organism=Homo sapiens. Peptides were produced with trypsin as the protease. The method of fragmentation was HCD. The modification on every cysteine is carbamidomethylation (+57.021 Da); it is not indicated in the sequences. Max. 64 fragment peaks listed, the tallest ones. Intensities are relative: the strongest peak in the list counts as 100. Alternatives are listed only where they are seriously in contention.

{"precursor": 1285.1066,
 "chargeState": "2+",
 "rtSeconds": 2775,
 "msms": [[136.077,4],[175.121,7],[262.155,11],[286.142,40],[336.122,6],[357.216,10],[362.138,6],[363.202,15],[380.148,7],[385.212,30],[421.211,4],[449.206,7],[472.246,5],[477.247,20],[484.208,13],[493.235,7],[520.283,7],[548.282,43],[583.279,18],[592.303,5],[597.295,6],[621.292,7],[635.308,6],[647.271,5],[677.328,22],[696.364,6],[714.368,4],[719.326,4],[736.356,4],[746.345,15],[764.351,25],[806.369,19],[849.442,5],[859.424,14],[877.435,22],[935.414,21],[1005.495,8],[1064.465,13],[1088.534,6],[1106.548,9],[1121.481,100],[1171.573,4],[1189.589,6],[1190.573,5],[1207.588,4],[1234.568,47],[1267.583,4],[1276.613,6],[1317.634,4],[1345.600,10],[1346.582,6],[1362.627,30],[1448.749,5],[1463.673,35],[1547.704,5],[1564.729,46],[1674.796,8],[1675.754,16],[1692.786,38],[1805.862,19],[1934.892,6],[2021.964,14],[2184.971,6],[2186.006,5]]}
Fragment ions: imm(Y) 136.08; y1 175.12; y2 262.16; b3 286.14; a4 357.22; internal YSE-H2O 362.14; y3 363.20; internal YSE 380.15; b4 385.21; internal EIQT 472.25; y4 477.25; internal YSEI 493.24; a5 520.28; b5 548.28; b6 635.31; y6 677.33; a7 736.36; b7-H2O 746.35; b7 764.35; y7 806.37; a8 849.44; b8-H2O 859.42; b8 877.44; y8 935.41; b9 1005.50; y9 1064.47; b10-H2O 1088.53; b10 1106.55; y10 1121.48; b11-H2O 1189.59; b11-NH3 1190.57; b11 1207.59; y11 1234.57; parent-NH3^2 1276.61; b12-H2O 1317.63; y12-NH3 1345.60; y12 1362.63; b13 1448.75; y13 1463.67; y14-NH3 1547.70; y14 1564.73; y15-NH3 1675.75; y15 1692.79; y16 1805.86; y17 1934.89; y18 2021.96
Hits: {"GDLVYSEIQTTQLGEEEEANTSR": "near certain, 99%"}
Mods: none; Elemental formula: C106H169N29O45; Calculated monoisotopic mass: 2568.1827 Da; Explained intensity: 87%; Cleavages seen: 19 of 22; From protein: Fc receptor-like protein 4 (FCRL4, Q96PJ5); Residues: 459-481; Species: Homo sapiens; Measured neutral mass: 2568.199 Da; Residues whose order the peaks leave open: G1-L3, E18-A19